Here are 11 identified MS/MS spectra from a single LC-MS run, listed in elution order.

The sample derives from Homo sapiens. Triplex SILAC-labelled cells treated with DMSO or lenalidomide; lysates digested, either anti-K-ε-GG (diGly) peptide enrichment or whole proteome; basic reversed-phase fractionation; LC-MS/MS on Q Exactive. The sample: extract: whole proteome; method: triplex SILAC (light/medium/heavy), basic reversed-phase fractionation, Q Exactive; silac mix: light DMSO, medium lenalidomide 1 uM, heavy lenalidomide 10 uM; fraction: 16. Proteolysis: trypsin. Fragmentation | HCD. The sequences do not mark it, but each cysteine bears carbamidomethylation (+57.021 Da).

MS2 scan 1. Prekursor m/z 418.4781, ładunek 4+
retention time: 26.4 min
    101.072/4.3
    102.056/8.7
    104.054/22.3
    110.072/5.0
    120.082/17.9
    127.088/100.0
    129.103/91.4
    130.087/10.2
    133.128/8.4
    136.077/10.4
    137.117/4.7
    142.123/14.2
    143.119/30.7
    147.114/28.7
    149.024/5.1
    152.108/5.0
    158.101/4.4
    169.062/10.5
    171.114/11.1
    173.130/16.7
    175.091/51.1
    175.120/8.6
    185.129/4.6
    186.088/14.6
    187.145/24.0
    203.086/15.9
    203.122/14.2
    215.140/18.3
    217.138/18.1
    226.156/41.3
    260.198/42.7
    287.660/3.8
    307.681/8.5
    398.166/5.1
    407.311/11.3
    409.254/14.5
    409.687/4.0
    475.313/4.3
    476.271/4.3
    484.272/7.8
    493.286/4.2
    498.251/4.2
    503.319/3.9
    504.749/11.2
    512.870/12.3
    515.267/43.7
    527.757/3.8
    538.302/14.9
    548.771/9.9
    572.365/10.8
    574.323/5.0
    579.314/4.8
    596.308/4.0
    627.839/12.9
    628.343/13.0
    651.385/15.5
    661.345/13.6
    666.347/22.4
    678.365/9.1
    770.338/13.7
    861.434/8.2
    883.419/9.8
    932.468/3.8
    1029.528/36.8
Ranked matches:
#1 AMLTPKPAGGDEKDIK, probability 99%
Bond coverage: 10 of 15
Taxon: Homo sapiens
Fragment assignments: {"y1": 147.114, "y2": 260.198, "y4": 503.319, "y8": 861.434, "y9": 932.468, "y10": 1029.528, "y10 2+": 515.267, "y11 2+": 579.314, "y12 2+": 627.839, "y13 2+": 678.365, "b2": 203.086, "y1-H2O": 129.103, "y1-NH3": 130.087, "y5-H2O 2+": 307.681, "a2": 175.091, "int. AGG": 186.088, "int. PAGGD": 398.166, "immonium E": 102.056, "immonium M": 104.054, "y12 2+ iso1": 628.343}

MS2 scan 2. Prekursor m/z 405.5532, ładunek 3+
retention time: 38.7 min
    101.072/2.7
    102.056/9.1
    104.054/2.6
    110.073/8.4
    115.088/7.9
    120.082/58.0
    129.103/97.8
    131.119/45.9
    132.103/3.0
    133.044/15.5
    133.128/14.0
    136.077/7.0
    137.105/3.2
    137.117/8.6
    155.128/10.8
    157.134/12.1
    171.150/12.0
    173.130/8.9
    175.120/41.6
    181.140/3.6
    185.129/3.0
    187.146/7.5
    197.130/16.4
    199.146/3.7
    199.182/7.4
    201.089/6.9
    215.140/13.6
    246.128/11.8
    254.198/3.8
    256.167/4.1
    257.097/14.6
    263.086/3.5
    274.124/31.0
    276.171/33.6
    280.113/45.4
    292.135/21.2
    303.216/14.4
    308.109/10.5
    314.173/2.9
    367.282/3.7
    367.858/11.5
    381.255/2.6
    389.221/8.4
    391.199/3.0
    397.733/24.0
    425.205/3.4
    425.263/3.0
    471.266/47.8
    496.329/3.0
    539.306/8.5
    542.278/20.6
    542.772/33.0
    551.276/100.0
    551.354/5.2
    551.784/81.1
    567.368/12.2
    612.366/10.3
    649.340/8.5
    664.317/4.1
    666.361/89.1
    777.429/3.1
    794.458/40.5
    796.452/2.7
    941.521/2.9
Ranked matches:
#1 LCFKDFTKR, probability 99%
Bond coverage: 7 of 8
Taxon: Homo sapiens
Fragment assignments: {"y1": 175.120, "y2": 303.216, "y4 2+": 276.171, "y5": 666.361, "y6": 794.458, "y6 2+": 397.733, "y7": 941.521, "y7 2+": 471.266, "y8 3+": 367.858, "b2": 274.124, "b5": 664.317, "y5-NH3": 649.340, "y6-NH3": 777.429, "y6-NH3 2+": 389.221, "y8-H2O 2+": 542.278, "y8-NH3 2+": 542.772, "a2": 246.128, "int. CF-CO": 280.113, "int. CF": 308.109, "int. FKD": 391.199, "immonium F": 120.082, "immonium C(cam)": 133.044}

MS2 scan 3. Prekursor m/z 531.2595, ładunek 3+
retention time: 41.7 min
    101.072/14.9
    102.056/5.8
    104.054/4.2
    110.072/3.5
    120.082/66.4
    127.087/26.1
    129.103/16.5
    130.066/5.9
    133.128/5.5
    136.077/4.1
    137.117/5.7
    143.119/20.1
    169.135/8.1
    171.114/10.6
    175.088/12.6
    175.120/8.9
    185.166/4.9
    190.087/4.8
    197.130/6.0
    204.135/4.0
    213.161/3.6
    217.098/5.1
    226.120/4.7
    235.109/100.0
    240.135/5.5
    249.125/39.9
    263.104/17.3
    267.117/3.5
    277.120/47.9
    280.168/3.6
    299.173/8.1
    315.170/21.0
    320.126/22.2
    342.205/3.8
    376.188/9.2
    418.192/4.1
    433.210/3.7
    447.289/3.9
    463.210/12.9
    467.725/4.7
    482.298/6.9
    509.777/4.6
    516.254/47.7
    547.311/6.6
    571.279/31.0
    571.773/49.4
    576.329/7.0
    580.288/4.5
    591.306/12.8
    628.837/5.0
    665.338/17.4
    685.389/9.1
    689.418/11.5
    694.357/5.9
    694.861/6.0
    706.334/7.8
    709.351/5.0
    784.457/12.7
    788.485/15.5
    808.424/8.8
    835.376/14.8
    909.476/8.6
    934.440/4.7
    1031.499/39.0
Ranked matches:
#1 DFGIQPVEDKGACR, probability 99%
Bond coverage: 10 of 13
Taxon: Homo sapiens
Fragment assignments: {"y1": 175.120, "y4": 463.210, "y5": 591.306, "y6": 706.334, "y7": 835.376, "y7 2+": 418.192, "y8": 934.440, "y8 2+": 467.725, "y9": 1031.499, "y9 2+": 516.254, "y10 2+": 580.288, "y12 2+": 665.338, "b2": 263.104, "b3": 320.126, "b4": 433.210, "y10-H2O 2+": 571.279, "y10-NH3 2+": 571.773, "a2": 235.109, "int. GI-CO": 143.119, "int. PV-CO": 169.135, "int. GI": 171.114, "int. PV": 197.130, "int. QP": 226.120, "int. GIQ": 299.173, "immonium Q": 101.072, "immonium E": 102.056, "immonium F": 120.082}

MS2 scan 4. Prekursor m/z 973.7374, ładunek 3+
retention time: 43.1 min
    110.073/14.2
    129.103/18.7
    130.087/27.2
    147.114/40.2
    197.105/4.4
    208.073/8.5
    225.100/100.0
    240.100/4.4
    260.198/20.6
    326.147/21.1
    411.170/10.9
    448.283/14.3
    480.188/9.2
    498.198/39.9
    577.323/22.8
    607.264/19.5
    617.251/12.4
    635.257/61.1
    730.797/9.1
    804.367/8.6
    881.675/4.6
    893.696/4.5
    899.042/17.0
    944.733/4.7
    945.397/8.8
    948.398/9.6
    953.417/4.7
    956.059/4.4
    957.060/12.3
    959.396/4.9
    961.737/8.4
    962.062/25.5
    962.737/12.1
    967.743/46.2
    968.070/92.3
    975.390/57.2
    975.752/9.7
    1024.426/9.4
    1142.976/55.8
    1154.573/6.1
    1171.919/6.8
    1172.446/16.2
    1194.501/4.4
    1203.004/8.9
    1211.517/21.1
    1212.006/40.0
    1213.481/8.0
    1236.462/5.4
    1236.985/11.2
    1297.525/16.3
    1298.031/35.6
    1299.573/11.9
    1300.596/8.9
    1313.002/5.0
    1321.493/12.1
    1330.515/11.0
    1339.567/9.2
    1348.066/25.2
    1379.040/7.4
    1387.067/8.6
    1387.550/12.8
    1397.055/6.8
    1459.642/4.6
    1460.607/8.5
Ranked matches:
#1 SHTGDHPYECEFCGSCFRDESTLK, probability 90%
Bond coverage: 11 of 23
Taxon: Homo sapiens
Fragment assignments: {"y1": 147.114, "y2": 260.198, "y4": 448.283, "y5": 577.323, "y12": 1459.642, "y15 2+": 948.398, "y18 2+": 1142.976, "y19 2+": 1211.517, "y21 2+": 1297.525, "y22 2+": 1348.066, "y22 3+": 899.042, "y23 3+": 944.733, "b2": 225.100, "b3": 326.147, "b5": 498.198, "b6": 635.257, "b9": 1024.426, "b12 2+": 730.797, "b20 2+": 1236.462, "b22 2+": 1330.515, "b23 2+": 1387.067, "y1-H2O": 129.103, "y1-NH3": 130.087, "y19-NH3 2+": 1203.004, "b5-H2O": 480.188, "b6-H2O": 617.251, "b22-H2O 2+": 1321.493, "a2": 197.105, "a6": 607.264, "prec-H2O 3+": 967.743, "prec-NH3 3+": 968.070, "immonium H": 110.073, "y21 2+ iso1": 1298.031}

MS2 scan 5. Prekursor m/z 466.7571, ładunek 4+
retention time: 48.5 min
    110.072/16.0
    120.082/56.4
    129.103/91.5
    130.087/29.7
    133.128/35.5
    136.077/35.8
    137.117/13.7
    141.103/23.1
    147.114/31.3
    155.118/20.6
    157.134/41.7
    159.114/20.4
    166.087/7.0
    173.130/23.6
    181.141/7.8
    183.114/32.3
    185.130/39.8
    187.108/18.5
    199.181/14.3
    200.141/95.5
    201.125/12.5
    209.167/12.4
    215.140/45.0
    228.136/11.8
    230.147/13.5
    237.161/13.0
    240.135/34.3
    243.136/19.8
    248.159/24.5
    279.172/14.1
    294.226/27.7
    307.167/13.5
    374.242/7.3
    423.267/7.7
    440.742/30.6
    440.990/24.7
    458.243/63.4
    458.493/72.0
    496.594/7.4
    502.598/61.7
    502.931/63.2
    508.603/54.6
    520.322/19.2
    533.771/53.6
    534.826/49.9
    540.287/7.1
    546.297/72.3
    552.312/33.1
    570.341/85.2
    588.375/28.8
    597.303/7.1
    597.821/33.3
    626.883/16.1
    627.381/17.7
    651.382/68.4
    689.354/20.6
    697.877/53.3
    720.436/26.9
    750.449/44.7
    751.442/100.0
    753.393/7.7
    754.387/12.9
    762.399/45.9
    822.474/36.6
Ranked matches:
#1 NLLESLKGNRTENFTK, probability 90%
Bond coverage: 7 of 15
Taxon: Homo sapiens
Fragment assignments: {"y1": 147.114, "y2": 248.159, "y9 2+": 533.771, "y10 2+": 597.821, "y12 2+": 697.877, "y13 2+": 762.399, "y13 3+": 508.603, "y14 3+": 546.297, "b2": 228.136, "y1-H2O": 129.103, "y1-NH3": 130.087, "y13-H2O 2+": 753.393, "a2": 200.141, "immonium F": 120.082}

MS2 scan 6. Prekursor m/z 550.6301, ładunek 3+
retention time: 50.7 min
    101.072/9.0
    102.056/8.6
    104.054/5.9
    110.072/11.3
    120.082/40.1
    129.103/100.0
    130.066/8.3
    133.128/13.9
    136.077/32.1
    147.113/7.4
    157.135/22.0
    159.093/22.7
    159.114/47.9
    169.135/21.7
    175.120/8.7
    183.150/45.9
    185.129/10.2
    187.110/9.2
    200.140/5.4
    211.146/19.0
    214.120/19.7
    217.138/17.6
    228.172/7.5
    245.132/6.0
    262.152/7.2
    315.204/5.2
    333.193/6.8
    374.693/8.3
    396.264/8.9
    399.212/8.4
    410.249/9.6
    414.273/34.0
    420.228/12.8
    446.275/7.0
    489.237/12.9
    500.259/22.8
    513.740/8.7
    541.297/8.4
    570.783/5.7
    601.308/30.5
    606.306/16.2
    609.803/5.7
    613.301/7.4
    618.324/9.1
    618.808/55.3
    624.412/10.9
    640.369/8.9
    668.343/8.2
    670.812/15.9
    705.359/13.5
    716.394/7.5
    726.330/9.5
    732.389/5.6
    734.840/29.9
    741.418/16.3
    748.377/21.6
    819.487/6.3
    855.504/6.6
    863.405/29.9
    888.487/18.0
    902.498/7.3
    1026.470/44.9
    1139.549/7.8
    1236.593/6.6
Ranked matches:
#1 SVKVPIYDFTTHSR, probability 99%
Bond coverage: 12 of 13
Taxon: Homo sapiens
Fragment assignments: {"y1": 175.120, "y2": 262.152, "y3": 399.212, "y4": 500.259, "y5": 601.308, "y6": 748.377, "y6 2+": 374.693, "y7": 863.405, "y8": 1026.470, "y8 2+": 513.740, "y9": 1139.549, "y10 2+": 618.808, "y11 2+": 668.343, "y12 2+": 732.389, "b2": 187.110, "b3": 315.204, "b4": 414.273, "b6": 624.412, "b8": 902.498, "y10-H2O 2+": 609.803, "b4-H2O": 396.264, "a2": 159.114, "int. PI-CO": 183.150, "int. PI": 211.146, "int. VK": 228.172, "int. PIYD": 489.237, "immonium H": 110.072, "immonium F": 120.082, "immonium Y": 136.077}

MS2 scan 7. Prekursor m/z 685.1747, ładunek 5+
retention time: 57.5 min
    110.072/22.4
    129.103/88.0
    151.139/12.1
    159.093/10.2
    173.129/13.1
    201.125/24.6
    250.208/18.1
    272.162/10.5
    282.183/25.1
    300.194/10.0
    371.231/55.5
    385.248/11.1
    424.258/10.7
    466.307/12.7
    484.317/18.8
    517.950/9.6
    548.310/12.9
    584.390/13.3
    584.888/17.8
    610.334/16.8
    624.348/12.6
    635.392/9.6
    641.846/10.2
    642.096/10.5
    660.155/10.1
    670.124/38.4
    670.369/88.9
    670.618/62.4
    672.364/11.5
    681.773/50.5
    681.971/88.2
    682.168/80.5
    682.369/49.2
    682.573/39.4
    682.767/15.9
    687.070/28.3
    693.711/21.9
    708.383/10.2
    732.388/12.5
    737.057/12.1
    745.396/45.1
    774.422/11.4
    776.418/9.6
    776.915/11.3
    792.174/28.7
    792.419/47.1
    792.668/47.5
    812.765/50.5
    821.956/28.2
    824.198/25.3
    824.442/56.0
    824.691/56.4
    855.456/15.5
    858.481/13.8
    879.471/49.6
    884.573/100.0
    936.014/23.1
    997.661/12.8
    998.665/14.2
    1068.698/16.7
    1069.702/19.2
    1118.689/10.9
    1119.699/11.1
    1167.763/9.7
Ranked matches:
#1 KKLEMDLKDLEAHIDSANKNRDEAIKQLR, probability 90%
Bond coverage: 9 of 28
Taxon: Homo sapiens
Fragment assignments: {"y14 2+": 821.956, "y14 3+": 548.310, "y15 2+": 879.471, "y16 2+": 936.014, "y16 3+": 624.348, "y18 3+": 693.711, "y20 3+": 774.422, "y21 3+": 812.765, "y22 3+": 855.456, "b2 2+": 129.103, "b6": 745.396, "b7": 858.481, "b11 2+": 672.364, "b13 2+": 776.418, "b13 3+": 517.950, "b14-NH3 2+": 824.442, "prec-NH3 5+": 681.773, "int. KLE": 371.231, "immonium H": 110.072, "prec-NH3 5+ iso1": 681.971, "prec-NH3 5+ iso2": 682.168, "prec-NH3 5+ iso3": 682.369, "b13 2+ iso1": 776.915}

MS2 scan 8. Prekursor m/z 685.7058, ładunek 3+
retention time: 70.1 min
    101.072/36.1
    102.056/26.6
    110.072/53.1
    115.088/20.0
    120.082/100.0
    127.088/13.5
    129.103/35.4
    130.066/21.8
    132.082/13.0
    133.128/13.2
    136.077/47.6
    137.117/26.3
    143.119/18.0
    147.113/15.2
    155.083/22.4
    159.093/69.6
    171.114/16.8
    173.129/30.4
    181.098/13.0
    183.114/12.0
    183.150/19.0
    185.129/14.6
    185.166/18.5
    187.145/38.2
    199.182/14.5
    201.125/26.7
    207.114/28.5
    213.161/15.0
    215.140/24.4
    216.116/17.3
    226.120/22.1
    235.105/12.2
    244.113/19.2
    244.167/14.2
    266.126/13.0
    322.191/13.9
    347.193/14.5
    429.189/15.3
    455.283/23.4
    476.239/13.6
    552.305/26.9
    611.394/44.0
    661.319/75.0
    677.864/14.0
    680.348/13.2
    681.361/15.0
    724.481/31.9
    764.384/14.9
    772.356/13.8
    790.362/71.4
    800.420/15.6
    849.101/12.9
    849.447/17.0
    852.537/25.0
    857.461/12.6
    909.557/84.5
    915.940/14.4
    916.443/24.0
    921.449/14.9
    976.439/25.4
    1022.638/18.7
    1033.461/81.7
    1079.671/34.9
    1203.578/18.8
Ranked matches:
#1 LRVLELQGLGWEGQEAEK, probability 99%
Bond coverage: 11 of 17
Taxon: Homo sapiens
Fragment assignments: {"y1": 147.113, "y3": 347.193, "y4": 476.239, "y6": 661.319, "y7": 790.362, "y8": 976.439, "y9": 1033.461, "y11": 1203.578, "b5": 611.394, "b6": 724.481, "b7": 852.537, "b8": 909.557, "b8 2+": 455.283, "b9": 1022.638, "b10": 1079.671, "y1-H2O": 129.103, "y2-NH3 2+": 130.066, "y7-H2O": 772.356, "b2-NH3 2+": 127.088, "int. GL-CO": 143.119, "int. GL": 171.114, "int. VL-CO": 185.166, "int. VL": 213.161, "immonium Q": 101.072, "immonium E": 102.056, "immonium W": 159.093}

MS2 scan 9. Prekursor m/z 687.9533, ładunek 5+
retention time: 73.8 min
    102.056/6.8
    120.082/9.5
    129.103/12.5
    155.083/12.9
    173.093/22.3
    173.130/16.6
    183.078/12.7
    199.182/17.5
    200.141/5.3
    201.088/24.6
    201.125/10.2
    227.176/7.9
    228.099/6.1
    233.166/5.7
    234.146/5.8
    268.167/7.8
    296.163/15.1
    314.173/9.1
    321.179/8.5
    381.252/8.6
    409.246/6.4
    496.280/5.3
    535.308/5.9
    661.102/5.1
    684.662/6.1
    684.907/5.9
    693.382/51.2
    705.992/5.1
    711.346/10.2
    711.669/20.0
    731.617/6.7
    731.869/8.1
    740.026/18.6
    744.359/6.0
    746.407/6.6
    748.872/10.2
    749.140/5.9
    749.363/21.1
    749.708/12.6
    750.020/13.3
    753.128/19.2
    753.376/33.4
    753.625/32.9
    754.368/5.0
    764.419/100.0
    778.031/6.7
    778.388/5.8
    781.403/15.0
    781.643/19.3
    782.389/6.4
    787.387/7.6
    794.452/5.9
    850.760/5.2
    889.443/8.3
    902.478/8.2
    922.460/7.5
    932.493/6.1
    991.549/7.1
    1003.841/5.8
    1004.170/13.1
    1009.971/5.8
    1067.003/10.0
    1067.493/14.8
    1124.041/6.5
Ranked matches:
#1 EALLSSAVDHGSDEVKFRQDLM(+15.99)NIAGTTLSSK, probability 90%
Bond coverage: 9 of 31
Taxon: Homo sapiens
Fragment assignments: {"y2": 234.146, "y3": 321.179, "y5": 535.308, "y7": 693.382, "y8": 764.419, "y10": 991.549, "y10 2+": 496.280, "y23 3+": 850.760, "b2": 201.088, "b3": 314.173, "y1-H2O": 129.103, "y8-H2O": 746.407, "b2-H2O": 183.078, "b3-H2O": 296.163, "b4-H2O": 409.246, "a1": 102.056, "a2": 173.093, "immonium F": 120.082}

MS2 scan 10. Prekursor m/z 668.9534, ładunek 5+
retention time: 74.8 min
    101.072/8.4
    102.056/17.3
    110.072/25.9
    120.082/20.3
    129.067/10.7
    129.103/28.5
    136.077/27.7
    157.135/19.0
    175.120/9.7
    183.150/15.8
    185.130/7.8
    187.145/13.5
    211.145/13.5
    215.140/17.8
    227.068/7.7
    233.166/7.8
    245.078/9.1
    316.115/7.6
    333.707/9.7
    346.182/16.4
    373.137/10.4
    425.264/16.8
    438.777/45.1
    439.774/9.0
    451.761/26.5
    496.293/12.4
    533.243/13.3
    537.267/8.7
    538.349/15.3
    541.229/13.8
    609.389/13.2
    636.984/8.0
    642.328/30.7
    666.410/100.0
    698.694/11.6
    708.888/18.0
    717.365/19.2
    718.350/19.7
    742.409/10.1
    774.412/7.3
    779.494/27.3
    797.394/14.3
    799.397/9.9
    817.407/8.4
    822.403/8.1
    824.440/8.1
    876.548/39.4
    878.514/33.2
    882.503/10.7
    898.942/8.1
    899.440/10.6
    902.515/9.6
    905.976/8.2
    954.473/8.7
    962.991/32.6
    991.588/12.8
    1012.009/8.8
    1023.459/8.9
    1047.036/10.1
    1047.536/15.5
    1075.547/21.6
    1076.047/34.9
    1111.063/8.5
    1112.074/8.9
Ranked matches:
#1 KFILREDPAYLHYYDPAGAEDPLGAIHLR, probability 99%
Bond coverage: 14 of 28
Taxon: Homo sapiens
Fragment assignments: {"y1": 175.120, "y3": 425.264, "y4": 538.349, "y5": 609.389, "y6": 666.410, "y6 2+": 333.707, "y7": 779.494, "y8": 876.548, "y8 2+": 438.777, "y9 2+": 496.293, "y14 2+": 708.888, "b7": 902.515, "b7 2+": 451.761, "b12 2+": 742.409, "b15 2+": 962.991, "b15 3+": 642.328, "b17 2+": 1047.036, "b18 2+": 1075.547, "b18 3+": 717.365, "b19 2+": 1111.063, "b21 3+": 822.403, "b15-NH3 2+": 954.473, "int. AG-CO": 101.072, "int. AG": 129.067, "int. AI-CO": 157.135, "int. PL-CO": 183.150, "int. AI": 185.130, "int. PL": 211.145, "int. ED-H2O": 227.068, "int. ED": 245.078, "int. AED": 316.115, "int. GAED": 373.137, "int. PAGAED": 541.229, "immonium E": 102.056, "immonium H": 110.072, "immonium F": 120.082, "immonium Y": 136.077, "b17 2+ iso1": 1047.536, "b18 2+ iso1": 1076.047}

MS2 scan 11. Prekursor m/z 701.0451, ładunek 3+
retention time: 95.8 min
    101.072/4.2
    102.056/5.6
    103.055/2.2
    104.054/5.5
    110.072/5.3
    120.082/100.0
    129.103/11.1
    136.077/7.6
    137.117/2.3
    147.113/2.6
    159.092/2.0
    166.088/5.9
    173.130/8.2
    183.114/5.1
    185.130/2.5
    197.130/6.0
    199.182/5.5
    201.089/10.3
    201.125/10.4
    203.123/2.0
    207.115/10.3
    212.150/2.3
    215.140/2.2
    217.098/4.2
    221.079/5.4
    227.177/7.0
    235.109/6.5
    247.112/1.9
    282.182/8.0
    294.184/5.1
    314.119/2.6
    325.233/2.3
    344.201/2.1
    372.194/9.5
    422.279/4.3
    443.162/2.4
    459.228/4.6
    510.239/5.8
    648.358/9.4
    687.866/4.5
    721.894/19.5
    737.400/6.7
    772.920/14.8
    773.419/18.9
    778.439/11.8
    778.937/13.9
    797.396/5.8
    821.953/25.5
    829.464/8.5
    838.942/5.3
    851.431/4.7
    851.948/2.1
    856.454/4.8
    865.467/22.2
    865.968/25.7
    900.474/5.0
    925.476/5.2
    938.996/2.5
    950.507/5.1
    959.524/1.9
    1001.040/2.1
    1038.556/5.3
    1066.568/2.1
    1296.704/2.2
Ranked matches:
#1 (-17.03)-QLFSSLFSGILKEMDKFK, probability 99%
Bond coverage: 11 of 17
Taxon: Homo sapiens
Fragment assignments: {"y1": 147.113, "y2": 294.184, "y3": 422.279, "y6": 797.396, "y7": 925.476, "y11 2+": 648.358, "y12 2+": 721.894, "y13 2+": 778.439, "y14 2+": 821.953, "y15 2+": 865.467, "y16 2+": 938.996, "b3": 372.194, "b4": 459.228, "y1-H2O": 129.103, "y15-H2O 2+": 856.454, "b2-H2O": 207.115, "a2": 197.130, "a3": 344.201, "int. SL-CO": 173.130, "int. SL-H2O": 183.114, "int. IL-CO": 199.182, "int. SL": 201.125, "int. FS-H2O": 217.098, "int. IL": 227.177, "int. FS": 235.109, "immonium Q": 101.072, "immonium E": 102.056, "immonium M": 104.054, "immonium F": 120.082, "y13 2+ iso1": 778.937, "y15 2+ iso1": 865.968}